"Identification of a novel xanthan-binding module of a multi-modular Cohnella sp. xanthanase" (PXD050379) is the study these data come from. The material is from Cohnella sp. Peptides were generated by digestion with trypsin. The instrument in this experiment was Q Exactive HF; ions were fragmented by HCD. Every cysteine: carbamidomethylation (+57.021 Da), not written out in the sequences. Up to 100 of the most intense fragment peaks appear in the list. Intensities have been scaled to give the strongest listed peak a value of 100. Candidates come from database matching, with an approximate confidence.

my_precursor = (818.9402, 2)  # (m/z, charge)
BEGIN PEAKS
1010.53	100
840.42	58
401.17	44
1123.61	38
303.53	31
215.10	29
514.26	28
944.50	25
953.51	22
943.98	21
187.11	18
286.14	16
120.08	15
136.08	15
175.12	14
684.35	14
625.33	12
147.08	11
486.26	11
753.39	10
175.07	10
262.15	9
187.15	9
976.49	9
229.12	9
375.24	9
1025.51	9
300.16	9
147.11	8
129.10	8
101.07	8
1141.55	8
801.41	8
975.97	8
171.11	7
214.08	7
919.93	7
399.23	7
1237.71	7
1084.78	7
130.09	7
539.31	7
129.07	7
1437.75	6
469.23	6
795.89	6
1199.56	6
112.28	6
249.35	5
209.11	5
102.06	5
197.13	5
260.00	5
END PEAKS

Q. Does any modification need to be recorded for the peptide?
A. No modification to report.

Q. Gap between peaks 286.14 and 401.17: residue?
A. The distance between the peaks is 115.03, which fits the residue mass of aspartate (D), 115.03.

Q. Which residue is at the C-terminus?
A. Arginine (R).

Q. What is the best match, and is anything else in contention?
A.
1. DVADLLGISQSYISR - 0.90

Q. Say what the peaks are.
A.
175.12 y(1)
262.15 y(2)
375.24 y(3)
625.33 y(5)
753.39 y(6)
840.42 y(7)
953.51 y(8)
1010.53 y(9)
1123.61 y(10)
215.10 b(2)
286.14 b(3)
401.17 b(4)
514.26 b(5)
684.35 b(7)
187.11 a(2)
486.26 a(5)
171.11 int VA
229.12 int DL
300.16 int ADL
399.23 int VADL
101.07 Imm-Q
136.08 Imm-Y

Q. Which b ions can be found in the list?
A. b2, b3, b4, b5 and b7.

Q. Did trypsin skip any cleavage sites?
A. Zero.

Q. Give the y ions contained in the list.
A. y1, y2, y3, y5, y6, y7, y8, y9 and y10.

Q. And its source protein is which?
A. RNA polymerase sigma factor (DFP98_1032, A0A3D9KI85, Cohnella phaseoli), residues 209 to 223; it is shared, with other genes numbering 1.